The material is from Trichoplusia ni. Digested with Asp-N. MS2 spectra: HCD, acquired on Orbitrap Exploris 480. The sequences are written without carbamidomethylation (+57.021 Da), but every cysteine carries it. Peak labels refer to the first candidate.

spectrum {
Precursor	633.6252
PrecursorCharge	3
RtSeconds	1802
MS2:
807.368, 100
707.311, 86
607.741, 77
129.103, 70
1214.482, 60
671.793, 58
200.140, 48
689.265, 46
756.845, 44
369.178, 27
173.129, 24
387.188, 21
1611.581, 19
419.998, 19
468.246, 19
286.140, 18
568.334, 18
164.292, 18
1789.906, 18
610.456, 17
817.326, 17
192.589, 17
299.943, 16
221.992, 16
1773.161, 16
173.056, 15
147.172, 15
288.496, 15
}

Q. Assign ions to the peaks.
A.
mz,ion
689.265,y5
817.326,y6 +Q
1214.482,y10
607.741,y10^2+
671.793,y11^2+ +K
707.311,y12^2+ +A
756.845,y13^2+ +V
807.368,y14^2+ +T
173.056,b2 +DG
286.140,b3 +I
387.188,b4 +T
369.178,b4-H2O
468.246,b5-H2O
200.140,internal AK

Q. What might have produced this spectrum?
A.
* DGITVAKGPDQQGCHCR - 99%